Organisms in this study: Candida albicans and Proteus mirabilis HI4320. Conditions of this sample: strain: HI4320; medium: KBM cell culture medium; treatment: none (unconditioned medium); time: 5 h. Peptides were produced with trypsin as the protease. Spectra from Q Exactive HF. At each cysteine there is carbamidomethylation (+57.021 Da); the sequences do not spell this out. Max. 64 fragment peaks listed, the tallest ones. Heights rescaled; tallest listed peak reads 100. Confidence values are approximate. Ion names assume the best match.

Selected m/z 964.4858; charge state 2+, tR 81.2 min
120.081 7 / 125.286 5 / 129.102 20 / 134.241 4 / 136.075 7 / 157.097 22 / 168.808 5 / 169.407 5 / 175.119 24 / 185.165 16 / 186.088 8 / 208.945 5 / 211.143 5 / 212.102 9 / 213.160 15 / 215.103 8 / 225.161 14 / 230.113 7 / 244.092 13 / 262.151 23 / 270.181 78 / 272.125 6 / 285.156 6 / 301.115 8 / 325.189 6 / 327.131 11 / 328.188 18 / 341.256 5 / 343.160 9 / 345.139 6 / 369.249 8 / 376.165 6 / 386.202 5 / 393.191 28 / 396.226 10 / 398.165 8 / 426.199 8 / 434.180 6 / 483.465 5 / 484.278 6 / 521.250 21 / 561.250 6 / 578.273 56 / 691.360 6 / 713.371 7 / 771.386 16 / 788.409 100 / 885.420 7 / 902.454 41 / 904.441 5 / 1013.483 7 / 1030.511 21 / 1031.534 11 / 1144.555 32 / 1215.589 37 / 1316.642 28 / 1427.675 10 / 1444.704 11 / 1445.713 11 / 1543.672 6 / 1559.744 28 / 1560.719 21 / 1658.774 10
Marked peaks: y1 = 175.119; y2 = 262.151; y3 = 393.191; y4 = 521.250; y5 = 578.273; y6 = 691.360; y7 = 788.409; y8 = 902.454; y9 = 1030.511; y10 = 1144.555; y11 = 1215.589; y12 = 1316.642; y13 = 1444.704; b2 = 157.097; b3 = 270.181; b4 = 369.249; b5 = 484.278; y3-NH3 = 376.165; y5-NH3 = 561.250; y7-NH3 = 771.386; y8-NH3 = 885.420; y9-NH3 = 1013.483; y13-NH3 = 1427.675; a2 = 129.102; a4 = 341.256; internal-VI-CO = 185.165; internal-AN = 186.088; internal-PL = 211.143; internal-NP = 212.102; internal-VI = 213.160; internal-VD = 215.103; internal-QT = 230.113; internal-DQ = 244.092; internal-NPL = 325.189; internal-DQT-H2O = 327.131; internal-IVD = 328.188; internal-VDQ = 343.160; internal-DQT = 345.139; internal-PLGQ = 396.226; y13 iso1 = 1445.713
Best match: GVIVDQTANQNPLGQMSR - firm, 99%
Chemical formula: C79H134N26O28S; Theoretical neutral mass: 1926.9582 Da; Share of listed intensity explained: 80%; Bonds covered: 16 of 17; Protein match: Protease IV (Signal peptide peptidase) (sppA, B4EXT2); Observed mass: 1926.957 Da